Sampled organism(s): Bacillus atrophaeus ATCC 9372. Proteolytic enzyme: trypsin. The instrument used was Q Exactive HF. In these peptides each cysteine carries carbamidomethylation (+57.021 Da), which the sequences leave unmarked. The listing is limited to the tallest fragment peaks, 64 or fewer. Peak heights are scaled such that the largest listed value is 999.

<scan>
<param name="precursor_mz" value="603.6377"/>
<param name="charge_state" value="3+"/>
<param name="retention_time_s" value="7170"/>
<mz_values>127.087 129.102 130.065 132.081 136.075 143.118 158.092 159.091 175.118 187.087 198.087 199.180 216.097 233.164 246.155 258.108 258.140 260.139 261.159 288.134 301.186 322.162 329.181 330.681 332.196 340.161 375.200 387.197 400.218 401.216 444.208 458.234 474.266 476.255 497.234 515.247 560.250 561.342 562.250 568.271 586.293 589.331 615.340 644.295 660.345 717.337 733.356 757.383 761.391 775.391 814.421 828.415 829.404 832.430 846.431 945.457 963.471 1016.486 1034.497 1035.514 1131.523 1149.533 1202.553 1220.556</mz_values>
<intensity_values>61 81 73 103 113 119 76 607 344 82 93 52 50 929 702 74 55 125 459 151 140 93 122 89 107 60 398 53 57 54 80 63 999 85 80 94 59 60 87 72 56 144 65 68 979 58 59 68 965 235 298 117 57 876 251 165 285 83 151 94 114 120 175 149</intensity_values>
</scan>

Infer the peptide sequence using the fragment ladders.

The precursor appears at m/z 603.6377 with charge 3+; its neutral mass is 1807.891 Da.

y fragments, read from the C-terminus, starting with one water and one proton (19.018):
y1 175.118: +156.100 = R
y2 246.155: +71.037 = A
y3 375.200: +129.045 = E
y4 474.266: +99.066 = V
y5 660.345: +186.079 = W
y6 761.391: +101.046 = T
y7 832.430: +71.039 = A
y8 963.471: +131.041 = M
y9 1034.497: +71.026 = A
y10 1149.533: +115.036 = D
y11 1220.556: +71.023 = A
Step from the final y ion to the whole peptide (MH+): 588.34 = a stretch of undetermined residues

b ladder, read from the N-terminal end, beginning with a proton (1.007):
b2 261.159: +260.152 = a gap that may be F + L/I (this step gives no order)
b3 332.196: +71.037 = A
b5 476.255: +144.059 = a gap that may be G + S (this step gives no order)
b6 589.331: +113.076 = L/I
b? 775.391: +186.060 = a gap that may be W, or A + D, or E + G (this step gives no order)
b? 846.431: +71.040 = A

Sequence with mass gaps: [260.152 Da]A[144.059 Da]LADAMATWVEAR. Mass does not tell L from I, so L stands for either.

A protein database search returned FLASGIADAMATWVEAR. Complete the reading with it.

260.152 = FL (calculated 260.152)
144.059 = SG (calculated 144.053)
Peptide mass: 1807.893 Da (calculated).

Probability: 99%
What each peak is:
* 474.27 = y4
* 660.35 = y5
* 761.39 = y6
* 233.16 = a2
* 832.43 = y7
* 246.16 = y2
* 159.09 = immonium W
* 261.16 = b2
* 375.20 = y3
* 175.12 = y1
* 814.42 = y7-18
* 963.47 = y8
* 846.43 = b9
* 775.39 = b8
* 1202.55 = y11-18
* 945.46 = y8-18
* 288.13 = internal-TW
* 1034.50 = y9
* 1220.56 = y11
* 589.33 = b6
* 260.14 = internal-TW-28
* 329.18 = internal-LASG
* 1149.53 = y10
* 828.42 = b9-18
* 1131.52 = y10-18
* 332.20 = b3
* 198.09 = internal-ASG-18
* 322.16 = y5-17^2
* 476.26 = b5
* 1016.49 = y9-18
* 158.09 = y1-17
* 258.11 = internal-ADA
* 757.38 = b8-18
* 458.23 = b5-18
* 561.34 = a6
* 401.22 = b4-18
* 216.10 = internal-ASG